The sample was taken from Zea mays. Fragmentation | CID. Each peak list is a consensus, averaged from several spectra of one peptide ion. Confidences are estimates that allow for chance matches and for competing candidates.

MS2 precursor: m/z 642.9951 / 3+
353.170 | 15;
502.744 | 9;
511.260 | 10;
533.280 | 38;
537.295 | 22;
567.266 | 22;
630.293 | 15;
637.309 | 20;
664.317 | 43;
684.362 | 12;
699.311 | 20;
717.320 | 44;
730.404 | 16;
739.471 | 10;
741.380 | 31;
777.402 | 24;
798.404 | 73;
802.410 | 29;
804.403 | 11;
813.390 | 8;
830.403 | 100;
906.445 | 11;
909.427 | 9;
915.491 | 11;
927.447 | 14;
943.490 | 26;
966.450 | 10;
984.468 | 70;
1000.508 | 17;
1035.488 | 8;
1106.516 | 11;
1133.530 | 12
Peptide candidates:
  NFRPDSLLGEGGFGSVFK 0.99
Modified residues: none | Molecular formula: C88H131N23O26 | Intensity explained: 69% | Bond coverage: 9 of 17
Interpreted peaks:
b7	830.403
y8	798.404
y10	984.468
b6	717.320
y7	741.380
a7	802.410
b8	943.490
y5	537.295
b6-H2O	699.311
precursor-NH3^3+	637.309
b9	1000.508
b5	630.293
y9	927.447
y6	684.362
a8	915.491
y10-H2O	966.450
y9-H2O	909.427
b7-NH3	813.390